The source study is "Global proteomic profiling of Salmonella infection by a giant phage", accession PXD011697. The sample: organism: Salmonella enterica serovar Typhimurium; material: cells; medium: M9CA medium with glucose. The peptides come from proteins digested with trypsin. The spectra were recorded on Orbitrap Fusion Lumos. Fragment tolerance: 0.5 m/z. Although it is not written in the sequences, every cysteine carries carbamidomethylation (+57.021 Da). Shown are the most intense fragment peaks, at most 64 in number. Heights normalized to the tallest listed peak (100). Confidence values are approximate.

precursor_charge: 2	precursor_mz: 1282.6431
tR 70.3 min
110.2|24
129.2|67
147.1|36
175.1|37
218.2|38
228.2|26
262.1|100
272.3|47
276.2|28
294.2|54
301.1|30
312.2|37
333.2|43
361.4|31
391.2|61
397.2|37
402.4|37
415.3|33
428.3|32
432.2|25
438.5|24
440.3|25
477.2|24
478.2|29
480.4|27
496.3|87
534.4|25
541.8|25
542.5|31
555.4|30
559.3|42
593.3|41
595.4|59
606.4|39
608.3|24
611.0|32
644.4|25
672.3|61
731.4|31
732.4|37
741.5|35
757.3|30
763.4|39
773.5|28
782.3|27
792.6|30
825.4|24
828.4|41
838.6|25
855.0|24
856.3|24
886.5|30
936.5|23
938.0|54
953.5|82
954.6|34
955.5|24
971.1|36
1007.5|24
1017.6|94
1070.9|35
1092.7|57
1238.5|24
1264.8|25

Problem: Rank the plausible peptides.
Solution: GFGVPTLIAVHPENDPQGEGM(ox)AIAK
Certainty: 0.99
Alternatives: nothing close

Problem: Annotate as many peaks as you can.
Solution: 110.2 = imm. H; 129.2 = y1-H2O; 147.1 = y1; 218.2 = y2; 262.1 = b3; 361.4 = b4; 402.4 = y4; 440.3 = b5-H2O; 559.3 = b6; 595.4 = b12^2+; 606.4 = y6; 644.4 = a7; 672.3 = b7; 792.6 = y8; 838.6 = b9-H2O; 855.0 = y16^2+; 1017.6 = y10; 1092.7 = b11

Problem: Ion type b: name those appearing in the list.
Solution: b3, b4, b6, b7, b11 and b12.

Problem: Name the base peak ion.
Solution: The annotation at m/z 262.1 is b3, which stands for the first 3 residues (GFG), charge 1+.

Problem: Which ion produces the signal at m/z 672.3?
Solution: At m/z 672.3 the ion is b7, which denotes the first 7 residues (GFGVPTL), charge 1+.